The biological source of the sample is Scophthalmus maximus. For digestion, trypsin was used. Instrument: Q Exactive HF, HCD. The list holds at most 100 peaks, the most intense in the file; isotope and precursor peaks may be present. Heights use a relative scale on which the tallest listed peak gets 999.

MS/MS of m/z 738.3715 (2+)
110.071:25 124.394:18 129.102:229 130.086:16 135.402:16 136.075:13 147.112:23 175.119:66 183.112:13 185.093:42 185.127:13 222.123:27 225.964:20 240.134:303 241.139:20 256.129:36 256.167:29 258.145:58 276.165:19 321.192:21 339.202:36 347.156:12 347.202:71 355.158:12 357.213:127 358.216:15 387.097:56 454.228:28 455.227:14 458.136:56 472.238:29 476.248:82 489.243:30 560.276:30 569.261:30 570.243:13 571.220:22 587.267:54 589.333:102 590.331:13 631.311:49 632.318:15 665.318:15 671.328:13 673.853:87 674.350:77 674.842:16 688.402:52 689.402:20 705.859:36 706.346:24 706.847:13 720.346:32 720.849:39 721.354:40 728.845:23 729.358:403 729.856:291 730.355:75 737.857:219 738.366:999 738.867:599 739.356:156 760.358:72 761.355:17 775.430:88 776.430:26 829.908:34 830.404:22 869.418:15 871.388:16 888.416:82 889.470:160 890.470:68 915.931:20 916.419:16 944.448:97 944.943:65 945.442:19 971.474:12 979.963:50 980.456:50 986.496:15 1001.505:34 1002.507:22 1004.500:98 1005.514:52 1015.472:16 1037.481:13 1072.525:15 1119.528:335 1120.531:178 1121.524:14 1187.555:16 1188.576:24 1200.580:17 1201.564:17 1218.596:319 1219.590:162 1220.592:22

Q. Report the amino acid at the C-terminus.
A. R (arginine).

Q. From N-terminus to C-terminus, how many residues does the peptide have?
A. The peptide has 13 residues.

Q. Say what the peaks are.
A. 175.119 y1; 240.134 b2-H2O; 241.139 b2-H2O isotope; 258.145 b2; 276.165 y2; 339.202 b3-H2O; 347.202 y3; 357.213 b3; 358.216 b3 isotope; 454.228 b4-H2O; 472.238 b4; 476.248 y4; 560.276 y10^2; 569.261 b5-H2O; 570.243 b5-NH3; 587.267 b5; 589.333 y5; 590.331 y5 isotope; 673.853 y12^2; 674.350 y12^2 isotope; 688.402 y6; 689.402 y6 isotope; 729.358 p-H2O^2; 729.856 p-H2O^2 isotope; 730.355 p-H2O^2 2nd isotope; 738.366 p^2; 738.867 p^2 isotope; 775.430 y7; 776.430 y7 isotope; 889.470 y8; 890.470 y8 isotope; 986.496 y9-H2O; 1004.500 y9; 1119.528 y10; 1120.531 y10 isotope; 1200.580 b11; 1201.564 y11-NH3; 1218.596 y11; 1219.590 y11 isotope; 1220.592 y11 2nd isotope

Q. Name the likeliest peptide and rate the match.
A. EKVDDNSVLEATR - 99%
Likely co-fragmented peptide: QC[Carbamidomethyl]DALQEAAGGAER (2+, m/z 738.33): 489.243 y5; 631.311 y7; 760.358 y8; 888.416 y9; 1001.505 y10